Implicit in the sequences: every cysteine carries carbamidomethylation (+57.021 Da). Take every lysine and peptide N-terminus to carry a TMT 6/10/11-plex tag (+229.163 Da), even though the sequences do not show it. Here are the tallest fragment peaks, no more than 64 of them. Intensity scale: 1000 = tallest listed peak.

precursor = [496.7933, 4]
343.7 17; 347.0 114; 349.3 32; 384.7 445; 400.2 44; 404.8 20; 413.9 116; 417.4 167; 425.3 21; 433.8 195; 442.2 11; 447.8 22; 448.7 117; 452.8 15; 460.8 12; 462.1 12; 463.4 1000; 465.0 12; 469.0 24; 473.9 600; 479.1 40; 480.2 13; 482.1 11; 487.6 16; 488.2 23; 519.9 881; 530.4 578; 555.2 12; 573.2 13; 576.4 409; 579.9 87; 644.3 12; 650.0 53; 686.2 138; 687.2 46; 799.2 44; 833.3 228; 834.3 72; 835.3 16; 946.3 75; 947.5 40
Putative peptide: LDDLFILVEPSHK, 99%
Chemical formula: C87[13C]8H152N18[15N]2O25
Organism: Mus musculus
Residues the ladder does not order: L1-L4, P10-K13
Identified fragments: y4++ = 349.3, y5++ = 413.9, y6++ = 463.4, y7++ = 519.9, y7+++ = 347.0, y8++ = 576.4, y8+++ = 384.7, y9++ = 650.0, y9+++ = 433.8, b4 = 686.2, b5 = 833.3, b5++ = 417.4, b6 = 946.3, b6++ = 473.9, b7++ = 530.4, b8++ = 579.9, b4 isotope = 687.2, b5 isotope = 834.3, b6 isotope = 947.5

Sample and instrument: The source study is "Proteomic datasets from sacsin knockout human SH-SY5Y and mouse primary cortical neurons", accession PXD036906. Organism: Mus musculus. Protease: trypsin. Fragmented using CID. Fragment masses are of low resolution, good to about 0.5 m/z.